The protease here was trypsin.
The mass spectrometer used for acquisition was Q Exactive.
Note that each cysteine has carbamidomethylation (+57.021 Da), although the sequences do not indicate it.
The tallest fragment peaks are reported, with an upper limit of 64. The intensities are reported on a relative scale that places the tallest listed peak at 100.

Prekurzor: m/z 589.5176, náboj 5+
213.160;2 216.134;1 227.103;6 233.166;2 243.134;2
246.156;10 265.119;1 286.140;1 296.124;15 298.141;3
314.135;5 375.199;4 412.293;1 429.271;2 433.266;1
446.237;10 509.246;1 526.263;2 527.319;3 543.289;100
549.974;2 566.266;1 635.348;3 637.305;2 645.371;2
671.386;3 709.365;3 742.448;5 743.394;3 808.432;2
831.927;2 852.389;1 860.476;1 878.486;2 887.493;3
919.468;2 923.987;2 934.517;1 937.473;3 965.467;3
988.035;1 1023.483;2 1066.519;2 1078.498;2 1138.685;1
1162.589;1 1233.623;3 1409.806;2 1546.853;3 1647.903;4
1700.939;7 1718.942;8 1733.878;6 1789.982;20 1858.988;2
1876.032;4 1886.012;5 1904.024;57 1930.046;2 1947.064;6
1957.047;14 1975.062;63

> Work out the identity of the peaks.
246.156 -> y2 +AR; 375.199 -> y3 +E; 446.237 -> y4 +A; 543.289 -> y5 +P; 412.293 -> b4; 527.319 -> b5 +D; 742.448 -> b7 +SK; 1138.685 -> b11; 1409.806 -> b14 +EAA; 1546.853 -> b15 +H; 1647.903 -> b16 +T; 549.974 -> b16(3+); 1718.942 -> b17 +A; 1789.982 -> b18 +A; 1904.024 -> b19 +N; 635.348 -> b19(3+); 1975.062 -> b20 +A; 988.035 -> b20(2+); 526.263 -> y5-17; 1700.939 -> b17-18; 1886.012 -> b19-18; 1957.047 -> b20-18; 1876.032 -> a19; 1947.064 -> a20; 216.134 -> internal SK; 227.103 -> internal PE; 286.140 -> internal GID; 296.124 -> internal PES-18; 298.141 -> internal APE; 314.135 -> internal PES

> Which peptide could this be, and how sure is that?
KIGIDSKPLSVEAAHTAANAPESIPAEAR
Assignment confidence: almost certain
Further peaks fit a co-eluting peptide: IEEVSLGNYR (2+), giving 243.134 -> b2; 509.246 -> y4; 709.365 -> y6; 808.432 -> y7; 937.473 -> y8; 1066.519 -> y9